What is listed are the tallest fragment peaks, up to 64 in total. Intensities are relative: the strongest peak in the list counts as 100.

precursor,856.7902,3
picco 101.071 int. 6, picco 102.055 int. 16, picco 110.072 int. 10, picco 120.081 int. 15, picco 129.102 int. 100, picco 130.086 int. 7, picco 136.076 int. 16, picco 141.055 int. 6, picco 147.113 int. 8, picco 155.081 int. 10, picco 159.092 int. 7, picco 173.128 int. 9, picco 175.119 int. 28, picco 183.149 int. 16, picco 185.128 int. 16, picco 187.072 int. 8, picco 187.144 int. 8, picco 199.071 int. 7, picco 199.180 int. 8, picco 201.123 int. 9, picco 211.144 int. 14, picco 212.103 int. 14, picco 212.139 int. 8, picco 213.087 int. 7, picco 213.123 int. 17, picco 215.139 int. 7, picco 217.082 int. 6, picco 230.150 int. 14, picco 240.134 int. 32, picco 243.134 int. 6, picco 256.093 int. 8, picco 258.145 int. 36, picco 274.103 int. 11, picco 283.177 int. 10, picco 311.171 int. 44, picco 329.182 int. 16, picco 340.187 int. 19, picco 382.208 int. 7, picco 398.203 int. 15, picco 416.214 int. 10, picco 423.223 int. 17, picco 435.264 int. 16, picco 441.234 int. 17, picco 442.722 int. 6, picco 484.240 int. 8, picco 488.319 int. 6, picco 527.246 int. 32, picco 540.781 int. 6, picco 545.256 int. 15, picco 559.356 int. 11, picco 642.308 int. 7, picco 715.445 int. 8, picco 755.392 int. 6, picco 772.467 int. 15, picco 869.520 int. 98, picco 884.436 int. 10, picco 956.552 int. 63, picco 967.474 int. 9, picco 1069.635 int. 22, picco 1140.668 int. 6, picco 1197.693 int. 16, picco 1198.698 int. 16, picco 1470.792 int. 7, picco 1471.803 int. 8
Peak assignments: 175.119 y1, 488.319 y4, 559.356 y5, 715.445 y7, 772.467 y8, 869.520 y9, 435.264 y9++, 956.552 y10, 1069.635 y11, 1140.668 y12, 1197.693 y13, 1470.792 y16, 258.145 b2, 329.182 b3, 416.214 b4, 545.256 b5, 642.308 b6, 755.392 b7, 884.436 b8, 240.134 b2-H2O, 311.171 b3-H2O, 398.203 b4-H2O, 527.246 b5-H2O, 967.474 b9-H2O, 129.102 a1, 230.150 a2, 155.081 int(PG), 173.128 int(LS-CO), 183.149 int(PL-CO), 185.128 int(AL), 187.072 int(EG), 187.144 int(TL-CO), 199.071 int(SE-H2O), 201.123 int(LS), 211.144 int(PL), 212.103 int(PGG), 215.139 int(TL), 217.082 int(SE), 243.134 int(LE), 256.093 int(GSE-H2O), 274.103 int(GSE), 340.187 int(EPL), 382.208 int(PGGVA), 441.234 int(PLET), 102.055 imm(E), 1198.698 y13 M+1, 1471.803 y16 M+1
Leading candidate: (+57.02)-VTASEPLETLGSEGALSPGGVASLLR
Probability correct: 75%

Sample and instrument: Species of origin: Rattus norvegicus. Sample conditions: method: nanoLC-MS/MS, data-dependent acquisition, label-free. Digestion was done with trypsin.